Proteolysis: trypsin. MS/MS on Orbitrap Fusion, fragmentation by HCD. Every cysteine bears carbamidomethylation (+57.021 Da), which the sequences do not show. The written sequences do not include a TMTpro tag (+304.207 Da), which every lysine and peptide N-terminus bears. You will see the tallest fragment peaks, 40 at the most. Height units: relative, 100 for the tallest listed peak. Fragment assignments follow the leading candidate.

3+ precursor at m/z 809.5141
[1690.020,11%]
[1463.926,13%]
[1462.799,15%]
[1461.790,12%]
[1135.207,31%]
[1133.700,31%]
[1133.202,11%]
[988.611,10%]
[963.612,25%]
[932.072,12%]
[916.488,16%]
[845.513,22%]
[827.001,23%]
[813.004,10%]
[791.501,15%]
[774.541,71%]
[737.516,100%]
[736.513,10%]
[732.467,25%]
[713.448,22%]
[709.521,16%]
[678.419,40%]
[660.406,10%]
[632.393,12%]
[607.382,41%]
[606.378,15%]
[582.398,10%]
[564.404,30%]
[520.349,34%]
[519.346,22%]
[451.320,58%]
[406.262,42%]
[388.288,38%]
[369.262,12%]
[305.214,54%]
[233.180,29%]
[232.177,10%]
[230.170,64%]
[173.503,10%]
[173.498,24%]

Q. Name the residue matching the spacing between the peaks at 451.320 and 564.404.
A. The residue matching the gap of 113.084 is leucine or isoleucine (L/I), residue mass 113.084.

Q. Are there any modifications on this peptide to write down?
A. No.

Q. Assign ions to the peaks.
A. intact tag at 305.21 | b1^2 at 369.26 | y1 at 451.32 | y2 at 564.40 | a1 at 709.52 | y7^2 at 732.47 | b1 at 737.52 | y4 at 774.54 | b6^2 at 827.00 | y9^2 at 845.51 | int PEPCK at 916.49 | b8^2 at 932.07 | b3 at 963.61 | b9^2 at 988.61 | y7 at 1463.93 | y9 at 1690.02

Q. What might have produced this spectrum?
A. KPEPCKPILK
Certainty: 99%
Next best: none

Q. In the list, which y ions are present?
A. y1, y2, y4, y7 and y9.

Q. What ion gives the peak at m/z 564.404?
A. The peak at m/z 564.404 is y2: the last 2 residues (LK), charge 1+.

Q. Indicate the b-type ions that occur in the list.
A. b1, b3, b6, b8 and b9.